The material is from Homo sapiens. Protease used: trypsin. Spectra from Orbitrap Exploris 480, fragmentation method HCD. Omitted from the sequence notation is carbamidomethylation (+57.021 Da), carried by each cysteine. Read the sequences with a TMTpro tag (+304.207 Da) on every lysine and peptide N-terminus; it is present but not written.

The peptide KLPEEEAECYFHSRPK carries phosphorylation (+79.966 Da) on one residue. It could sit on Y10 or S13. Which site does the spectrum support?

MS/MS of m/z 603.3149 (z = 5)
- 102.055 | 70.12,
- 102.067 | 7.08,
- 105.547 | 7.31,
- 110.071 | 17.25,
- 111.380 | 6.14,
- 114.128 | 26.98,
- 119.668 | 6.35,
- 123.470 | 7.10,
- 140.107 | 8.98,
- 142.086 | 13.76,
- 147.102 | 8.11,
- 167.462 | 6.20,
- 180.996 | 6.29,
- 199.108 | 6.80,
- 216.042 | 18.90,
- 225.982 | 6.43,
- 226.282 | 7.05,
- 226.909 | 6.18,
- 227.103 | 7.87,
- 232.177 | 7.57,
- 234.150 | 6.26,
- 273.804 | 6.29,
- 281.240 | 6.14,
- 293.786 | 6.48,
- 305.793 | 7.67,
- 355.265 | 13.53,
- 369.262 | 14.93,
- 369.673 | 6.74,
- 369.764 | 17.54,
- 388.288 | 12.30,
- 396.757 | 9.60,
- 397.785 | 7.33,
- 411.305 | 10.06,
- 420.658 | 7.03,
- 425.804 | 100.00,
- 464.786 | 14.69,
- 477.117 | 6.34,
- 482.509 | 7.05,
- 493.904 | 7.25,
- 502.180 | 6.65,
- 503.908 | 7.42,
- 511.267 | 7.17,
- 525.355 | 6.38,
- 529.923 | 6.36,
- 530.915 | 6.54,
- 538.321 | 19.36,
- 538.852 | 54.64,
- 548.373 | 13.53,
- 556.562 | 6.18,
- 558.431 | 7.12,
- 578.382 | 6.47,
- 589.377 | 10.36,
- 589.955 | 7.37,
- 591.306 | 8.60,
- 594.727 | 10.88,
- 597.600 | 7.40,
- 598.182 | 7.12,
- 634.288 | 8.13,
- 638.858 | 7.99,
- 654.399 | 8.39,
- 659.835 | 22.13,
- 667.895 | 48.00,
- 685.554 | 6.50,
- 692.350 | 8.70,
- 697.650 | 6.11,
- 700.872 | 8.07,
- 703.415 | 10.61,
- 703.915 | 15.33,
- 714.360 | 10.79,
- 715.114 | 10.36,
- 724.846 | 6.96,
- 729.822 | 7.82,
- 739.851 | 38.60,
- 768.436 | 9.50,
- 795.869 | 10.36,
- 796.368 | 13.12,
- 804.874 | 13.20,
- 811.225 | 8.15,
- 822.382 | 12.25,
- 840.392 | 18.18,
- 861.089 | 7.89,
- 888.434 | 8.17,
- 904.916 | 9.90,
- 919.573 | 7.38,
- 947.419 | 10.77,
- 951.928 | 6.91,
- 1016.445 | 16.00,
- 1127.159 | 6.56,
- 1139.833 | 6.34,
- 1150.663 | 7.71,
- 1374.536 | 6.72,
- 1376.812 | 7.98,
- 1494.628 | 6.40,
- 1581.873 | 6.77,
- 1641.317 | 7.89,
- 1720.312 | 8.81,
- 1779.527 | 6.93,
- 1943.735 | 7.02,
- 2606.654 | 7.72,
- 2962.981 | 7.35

The modification lies on Y10, hence KLPEEEAECY(+79.97)FHSRPK. What is seen for y5^2 at 464.786 and y6^2 at 538.321 fits Y10 and does not fit S13.

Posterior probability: 99%
Annotation: {"102.055": "imm(E)", "110.071": "imm(H)", "216.042": "imm(Y(ph))", "369.262": "b1^2", "425.804": "b2^2", "464.786": "y5^2", "538.321": "y6^2", "538.852": "b4^2", "548.373": "y2", "659.835": "y7^2", "667.895": "b6^2", "703.415": "b7^2", "703.915": "b7^2 13C", "739.851": "y8^2"}